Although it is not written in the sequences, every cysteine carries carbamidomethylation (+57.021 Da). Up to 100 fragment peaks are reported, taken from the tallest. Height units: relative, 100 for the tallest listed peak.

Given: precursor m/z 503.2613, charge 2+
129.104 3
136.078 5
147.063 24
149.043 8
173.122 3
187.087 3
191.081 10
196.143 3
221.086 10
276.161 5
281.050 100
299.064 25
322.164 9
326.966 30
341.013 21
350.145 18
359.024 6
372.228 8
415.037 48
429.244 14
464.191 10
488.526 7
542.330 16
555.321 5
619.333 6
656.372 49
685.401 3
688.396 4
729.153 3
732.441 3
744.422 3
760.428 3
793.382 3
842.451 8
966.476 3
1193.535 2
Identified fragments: y6 = 656.37, b2 = 350.15, y5 = 542.33, y4 = 429.24, b3 = 464.19, y7 = 842.45, y3 = 372.23, immonium Y = 136.08
ID: YWNIGPQK
Conf.: very strong, 99%
Modifications: none | Error: +0.1 ppm | Bonds covered: 5 of 7 | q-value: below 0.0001 | Measured neutral mass: 1004.508 Da | Order not fixed by the main ion series: P6-K8

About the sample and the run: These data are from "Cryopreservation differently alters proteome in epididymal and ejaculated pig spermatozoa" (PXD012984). Sample source (organism): Sus scrofa domesticus. Experimental condition: material: spermatozoa. The digest was prepared with trypsin. The instrument used was TripleTOF 5600.